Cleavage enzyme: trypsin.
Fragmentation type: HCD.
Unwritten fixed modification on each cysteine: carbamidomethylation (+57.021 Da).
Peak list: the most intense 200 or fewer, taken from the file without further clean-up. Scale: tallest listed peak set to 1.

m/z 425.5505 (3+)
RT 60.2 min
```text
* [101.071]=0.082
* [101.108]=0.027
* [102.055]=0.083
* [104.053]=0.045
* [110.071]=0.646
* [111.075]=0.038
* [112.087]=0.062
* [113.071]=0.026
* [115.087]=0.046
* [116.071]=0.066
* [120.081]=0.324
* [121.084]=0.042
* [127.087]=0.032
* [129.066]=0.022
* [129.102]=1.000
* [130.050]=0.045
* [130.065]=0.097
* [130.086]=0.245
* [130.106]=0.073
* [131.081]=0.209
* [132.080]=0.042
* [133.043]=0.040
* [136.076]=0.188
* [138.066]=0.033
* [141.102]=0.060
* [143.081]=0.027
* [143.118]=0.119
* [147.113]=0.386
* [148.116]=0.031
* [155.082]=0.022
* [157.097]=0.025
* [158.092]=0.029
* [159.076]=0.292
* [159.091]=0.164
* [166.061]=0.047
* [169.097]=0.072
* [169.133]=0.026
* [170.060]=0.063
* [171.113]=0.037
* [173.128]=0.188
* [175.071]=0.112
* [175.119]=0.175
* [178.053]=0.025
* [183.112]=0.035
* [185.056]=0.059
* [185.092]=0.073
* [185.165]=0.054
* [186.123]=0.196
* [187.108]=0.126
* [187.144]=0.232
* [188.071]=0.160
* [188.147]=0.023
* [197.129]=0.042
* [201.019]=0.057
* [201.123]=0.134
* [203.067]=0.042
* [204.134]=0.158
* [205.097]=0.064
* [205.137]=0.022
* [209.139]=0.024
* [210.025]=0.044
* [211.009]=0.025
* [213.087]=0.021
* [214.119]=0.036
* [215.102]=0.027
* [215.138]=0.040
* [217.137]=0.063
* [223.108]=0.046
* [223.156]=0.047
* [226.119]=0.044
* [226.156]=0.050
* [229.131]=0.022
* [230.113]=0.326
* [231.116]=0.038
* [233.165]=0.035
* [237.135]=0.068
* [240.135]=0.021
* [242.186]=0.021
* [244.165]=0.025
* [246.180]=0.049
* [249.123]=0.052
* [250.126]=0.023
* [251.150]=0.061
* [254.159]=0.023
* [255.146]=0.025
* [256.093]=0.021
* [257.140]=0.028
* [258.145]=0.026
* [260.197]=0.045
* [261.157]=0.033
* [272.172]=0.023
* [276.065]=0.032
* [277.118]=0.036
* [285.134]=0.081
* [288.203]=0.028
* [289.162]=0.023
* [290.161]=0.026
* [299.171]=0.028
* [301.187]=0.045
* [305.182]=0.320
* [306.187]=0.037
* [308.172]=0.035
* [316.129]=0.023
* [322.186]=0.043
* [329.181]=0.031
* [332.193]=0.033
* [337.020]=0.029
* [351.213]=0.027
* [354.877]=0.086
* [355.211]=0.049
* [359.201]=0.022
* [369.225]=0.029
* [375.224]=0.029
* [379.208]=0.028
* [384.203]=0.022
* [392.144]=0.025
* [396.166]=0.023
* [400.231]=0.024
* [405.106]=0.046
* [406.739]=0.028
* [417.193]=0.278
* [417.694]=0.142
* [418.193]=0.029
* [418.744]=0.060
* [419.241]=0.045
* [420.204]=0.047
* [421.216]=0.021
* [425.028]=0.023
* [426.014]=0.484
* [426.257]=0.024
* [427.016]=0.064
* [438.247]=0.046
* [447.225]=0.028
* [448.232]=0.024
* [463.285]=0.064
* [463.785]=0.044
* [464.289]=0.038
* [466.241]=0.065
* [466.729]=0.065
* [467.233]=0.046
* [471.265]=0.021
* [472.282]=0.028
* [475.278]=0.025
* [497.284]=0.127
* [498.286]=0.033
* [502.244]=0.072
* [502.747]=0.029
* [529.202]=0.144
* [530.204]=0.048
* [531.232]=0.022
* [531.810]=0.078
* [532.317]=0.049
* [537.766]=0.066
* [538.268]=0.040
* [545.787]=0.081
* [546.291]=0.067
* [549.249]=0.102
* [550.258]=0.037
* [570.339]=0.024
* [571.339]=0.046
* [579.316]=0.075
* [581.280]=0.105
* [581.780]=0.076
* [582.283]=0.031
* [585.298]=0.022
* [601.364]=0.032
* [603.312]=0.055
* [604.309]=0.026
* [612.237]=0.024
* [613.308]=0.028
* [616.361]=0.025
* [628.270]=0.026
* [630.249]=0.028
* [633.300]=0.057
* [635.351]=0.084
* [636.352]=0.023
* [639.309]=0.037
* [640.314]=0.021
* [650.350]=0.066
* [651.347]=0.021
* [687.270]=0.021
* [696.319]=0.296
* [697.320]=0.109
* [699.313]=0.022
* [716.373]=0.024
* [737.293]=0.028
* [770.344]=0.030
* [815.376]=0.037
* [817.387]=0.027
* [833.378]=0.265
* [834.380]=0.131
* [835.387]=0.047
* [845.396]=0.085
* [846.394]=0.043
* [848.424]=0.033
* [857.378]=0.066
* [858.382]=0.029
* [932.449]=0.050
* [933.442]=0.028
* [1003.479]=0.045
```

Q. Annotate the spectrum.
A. y1-H2O 129.102 | immonium H 110.071 | y1 147.113 | int SAA 230.113 | immonium F 120.081 | y3 305.182 | y6 696.319 | y7²⁺ 417.193 | y7 833.378 | y1-NH3 130.086 | y2-H2O 186.123 | a2 173.128 | y2 204.134 | int HFED 529.202 | y7²⁺ M+1 417.694 | b2 201.123 | y7 M+1 834.380 | y2-NH3 187.108 | y6 M+1 697.320 | y11²⁺ 581.280 | y5 549.249 | immonium E 102.055 | y11²⁺ M+1 581.780 | y9²⁺ 502.244 | y10²⁺ 537.766 | y8²⁺ 466.729 | y8 932.449 | int HFED M+1 530.204 | y7 M+2 835.387 | y4 420.204 | y8²⁺ M+1 467.233 | y9 1003.479 | immonium F M+1 121.084 | y10²⁺ M+1 538.268 | int SAA M+1 231.116 | immonium H M+1 111.075 | y3 M+1 306.187 | y5 M+1 550.258 | b2-H2O 183.112 | int AVH 308.172 | y1 M+1 148.116 | y11²⁺ M+2 582.283 | int SAAV 329.181 | y9²⁺ M+1 502.747 | y7²⁺ M+2 418.193 | int AAVH 379.208 | immonium K 101.108 | a3 244.165 | int FED 392.144 | y2 M+1 205.137 | int VHF 384.203

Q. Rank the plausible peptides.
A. ISAAVHFEDTGK
ID confidence: 99%